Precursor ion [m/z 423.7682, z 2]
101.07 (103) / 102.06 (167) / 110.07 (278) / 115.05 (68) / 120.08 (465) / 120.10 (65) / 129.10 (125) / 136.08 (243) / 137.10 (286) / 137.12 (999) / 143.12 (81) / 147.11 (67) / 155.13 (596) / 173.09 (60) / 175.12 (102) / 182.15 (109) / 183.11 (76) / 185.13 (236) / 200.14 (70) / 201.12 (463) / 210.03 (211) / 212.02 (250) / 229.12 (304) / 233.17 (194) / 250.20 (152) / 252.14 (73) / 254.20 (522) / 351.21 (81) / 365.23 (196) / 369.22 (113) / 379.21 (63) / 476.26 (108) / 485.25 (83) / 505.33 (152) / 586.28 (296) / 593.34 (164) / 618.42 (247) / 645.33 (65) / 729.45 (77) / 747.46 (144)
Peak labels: 155.13 (y1 +K[Label:13C(6)15N(2)]); 254.20 (y2 +V); 369.22 (y3 +D); 505.33 (y4 +K[Label:13C(6)15N(2)]); 618.42 (y5 +I); 747.46 (y6 +E); 229.12 (b2 +VE); 593.34 (b5 +IK[Label:13C(6)15N(2)]D); 137.12 (y1-H2O); 351.21 (y3-H2O); 729.45 (y6-H2O); 365.23 (y6-H2O²⁺); 201.12 (a2); 102.06 (immonium E)
Matches: {"VEIK[Label:13C(6)15N(2)]DVK[Label:13C(6)15N(2)]": "almost certain, 99%"}
Modifications: a heavy SILAC label on K4 and a heavy SILAC label on K7; Chemical formula: C25[13C]12H67N5[15N]4O12; Calculated mass: 845.5193 Da; Error: +3.0 ppm; Matched intensity: 52%; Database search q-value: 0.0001; Protein match: Stomatin (STOM, P27105); Position in protein: 192-198; Precursor neutral mass: 845.522 Da

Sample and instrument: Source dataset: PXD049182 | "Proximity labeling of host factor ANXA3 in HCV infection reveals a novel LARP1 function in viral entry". The sample: organism: Homo sapiens; hepatitis C virus; strain: Huh7.5; material: cell lysate streptavidin pull-down; extract: biotinylated proteins, streptavidin enrichment, in-gel trypsin digest. Digestion of the proteins employed trypsin. Measured on Q Exactive (HCD).